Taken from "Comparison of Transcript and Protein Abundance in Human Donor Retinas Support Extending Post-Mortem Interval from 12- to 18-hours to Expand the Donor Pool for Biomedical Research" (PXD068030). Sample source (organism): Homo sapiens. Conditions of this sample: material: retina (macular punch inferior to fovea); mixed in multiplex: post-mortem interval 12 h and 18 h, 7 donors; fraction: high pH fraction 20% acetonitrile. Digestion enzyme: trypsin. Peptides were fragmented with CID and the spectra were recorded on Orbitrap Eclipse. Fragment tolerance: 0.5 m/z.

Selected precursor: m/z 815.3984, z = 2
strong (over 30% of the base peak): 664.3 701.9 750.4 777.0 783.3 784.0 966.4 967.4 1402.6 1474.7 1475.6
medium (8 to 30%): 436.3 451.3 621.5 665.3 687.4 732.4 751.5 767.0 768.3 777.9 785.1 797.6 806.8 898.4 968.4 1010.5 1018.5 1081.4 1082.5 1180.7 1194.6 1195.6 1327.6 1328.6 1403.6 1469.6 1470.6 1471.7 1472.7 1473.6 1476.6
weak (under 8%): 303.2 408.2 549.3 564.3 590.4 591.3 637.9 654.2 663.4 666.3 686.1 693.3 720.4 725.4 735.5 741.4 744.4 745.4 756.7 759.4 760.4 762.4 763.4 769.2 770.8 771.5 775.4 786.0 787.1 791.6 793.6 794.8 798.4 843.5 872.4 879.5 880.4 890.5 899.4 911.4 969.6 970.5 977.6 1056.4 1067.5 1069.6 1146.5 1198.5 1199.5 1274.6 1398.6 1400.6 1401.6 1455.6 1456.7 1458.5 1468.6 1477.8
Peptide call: [TMTpro]-MIDSFGNEEQR
Probability correct: 99%
Molecular formula: C62[13C]7H109N17[15N]2O24S; Monoisotopic mass: 1628.7789 Da; Error: +2.0 ppm; Intensity explained: 25%; Bond coverage: 9 of 10; Organism: Homo sapiens; Precursor neutral mass: 1628.782 Da; Termini: one end was not made by the enzyme; Residues the ladder does not order: G6-N7
Peaks accounted for: 303.2 = y2, 732.4 = y6, 879.5 = y7, 966.4 = y8, 1081.4 = y9, 1194.6 = y10, 436.3 = b1, 549.3 = b2, 664.3 = b3, 898.4 = b5, 1069.6 = b7, 1198.5 = b8, 1327.6 = b9, 1455.6 = b10, 1180.7 = b8-H2O, 408.2 = a1, 665.3 = b3 M+1, 899.4 = b5 M+1, 967.4 = y8 M+1, 1195.6 = y10 M+1, 1199.5 = b8 M+1, 1328.6 = b9 M+1, 1456.7 = b10 M+1